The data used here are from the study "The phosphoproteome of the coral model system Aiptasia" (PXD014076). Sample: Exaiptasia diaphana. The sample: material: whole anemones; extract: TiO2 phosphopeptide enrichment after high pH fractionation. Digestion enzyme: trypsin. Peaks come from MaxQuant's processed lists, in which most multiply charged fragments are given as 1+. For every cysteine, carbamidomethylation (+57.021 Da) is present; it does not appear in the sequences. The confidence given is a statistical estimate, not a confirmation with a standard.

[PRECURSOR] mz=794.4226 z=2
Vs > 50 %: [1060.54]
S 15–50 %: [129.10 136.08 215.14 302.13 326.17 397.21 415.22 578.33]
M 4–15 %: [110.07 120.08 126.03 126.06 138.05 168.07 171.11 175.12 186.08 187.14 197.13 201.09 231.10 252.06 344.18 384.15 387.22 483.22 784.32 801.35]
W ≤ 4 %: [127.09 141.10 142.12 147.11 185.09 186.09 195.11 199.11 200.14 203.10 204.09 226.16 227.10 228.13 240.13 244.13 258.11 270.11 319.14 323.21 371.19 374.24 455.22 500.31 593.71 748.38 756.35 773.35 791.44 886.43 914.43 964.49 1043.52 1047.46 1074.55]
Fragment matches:
147.11	y1+ +K
374.24	y3+ +NI
578.33	y5+ +GF
791.44	y7+ +NV
1060.54	y10+ +PGD
215.14	b2+ +LT
344.18	b3+ +E
415.22	b4+ +A
129.10	y1-H2O+
1043.52	y10-NH3+
197.13	b2-H2O+
326.17	b3-H2O+
397.21	b4-H2O+
187.14	a2+
387.22	a4+
200.14	int(NI-CO)
201.09	int(EA)
203.10	int(TE-CO)
228.13	int(NI)
231.10	int(TE)
270.11	int(PGD)
302.13	int(TEA)
319.14	int(GFN)
384.15	int(PGDN)
483.22	int(PGDNV)
120.08	immonium F
Sequences that fit:
* LTEAIPGDNVGFNIK | 0.99
Modifications: none
Theoretical neutral mass: 1586.8304 Da
Share of listed intensity explained: 66%
Cleavages seen: 8 of 14
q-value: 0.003
From protein: Elongation factor 1-alpha (A0A913XGE3)
Protein positions: 308-322
Protein's organism: Exaiptasia diaphana
Measured neutral mass: 1586.831 Da
Peptide ends: one end was not made by the enzyme
Order not fixed by the main ion series: L1-T2, P6-D8, N9-V10, G11-F12, N13-I14